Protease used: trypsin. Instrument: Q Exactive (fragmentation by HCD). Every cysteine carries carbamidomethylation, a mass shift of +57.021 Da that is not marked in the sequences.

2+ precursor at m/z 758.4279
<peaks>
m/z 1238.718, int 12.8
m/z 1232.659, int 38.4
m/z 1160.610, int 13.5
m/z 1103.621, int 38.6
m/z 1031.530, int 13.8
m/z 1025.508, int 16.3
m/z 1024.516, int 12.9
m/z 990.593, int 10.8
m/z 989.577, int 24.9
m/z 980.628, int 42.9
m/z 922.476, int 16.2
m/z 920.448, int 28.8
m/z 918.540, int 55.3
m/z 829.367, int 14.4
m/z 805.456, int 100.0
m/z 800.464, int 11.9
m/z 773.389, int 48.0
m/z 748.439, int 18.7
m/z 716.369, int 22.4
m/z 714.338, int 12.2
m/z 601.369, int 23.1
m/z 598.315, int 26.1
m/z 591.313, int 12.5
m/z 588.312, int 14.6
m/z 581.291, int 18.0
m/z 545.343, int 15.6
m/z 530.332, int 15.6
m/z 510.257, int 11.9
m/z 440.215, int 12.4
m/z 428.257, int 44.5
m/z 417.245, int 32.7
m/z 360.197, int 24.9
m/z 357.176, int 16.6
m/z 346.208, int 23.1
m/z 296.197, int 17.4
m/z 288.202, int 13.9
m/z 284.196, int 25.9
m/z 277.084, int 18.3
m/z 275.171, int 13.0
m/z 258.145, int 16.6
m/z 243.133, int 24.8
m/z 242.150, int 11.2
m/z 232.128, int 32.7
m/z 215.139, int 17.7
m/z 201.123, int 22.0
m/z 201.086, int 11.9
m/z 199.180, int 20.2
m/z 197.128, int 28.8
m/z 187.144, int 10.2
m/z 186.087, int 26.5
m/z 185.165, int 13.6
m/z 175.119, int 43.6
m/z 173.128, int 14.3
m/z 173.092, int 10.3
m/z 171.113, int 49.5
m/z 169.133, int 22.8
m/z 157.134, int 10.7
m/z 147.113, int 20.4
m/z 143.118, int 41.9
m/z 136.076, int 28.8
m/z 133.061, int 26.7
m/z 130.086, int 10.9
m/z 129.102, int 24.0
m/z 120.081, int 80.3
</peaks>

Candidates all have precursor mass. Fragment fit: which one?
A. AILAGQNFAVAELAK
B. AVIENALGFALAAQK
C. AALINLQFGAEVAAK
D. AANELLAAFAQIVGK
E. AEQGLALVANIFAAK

Select B (AVIENALGFALAAQK). Matching b and y ions: 1 for A, 15 for B, 1 for C, 2 for D and 3 for E.

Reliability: 0.99
Annotated peaks:
| m/z | ion |
|---|---|
| 120.081 | immonium F |
| 129.102 | y1-H2O |
| 130.086 | y1-NH3 |
| 143.118 | a2 |
| 147.113 | y1 |
| 171.113 | b2 |
| 186.087 | internal-NA |
| 215.139 | internal-IE-CO |
| 242.150 | internal-ALG |
| 243.133 | internal-IE |
| 258.145 | y2-NH3 |
| 275.171 | y2 |
| 284.196 | b3 |
| 346.208 | y3 |
| 357.176 | internal-IEN |
| 417.245 | y4 |
| 510.257 | b5-NH3 |
| 530.332 | y5 |
| 581.291 | b6-NH3 |
| 598.315 | b6 |
| 601.369 | y6 |
| 748.439 | y7 |
| 805.456 | y8 |
| 918.540 | y9 |
| 989.577 | y10 |
| 1103.621 | y11 |
| 1232.659 | y12 |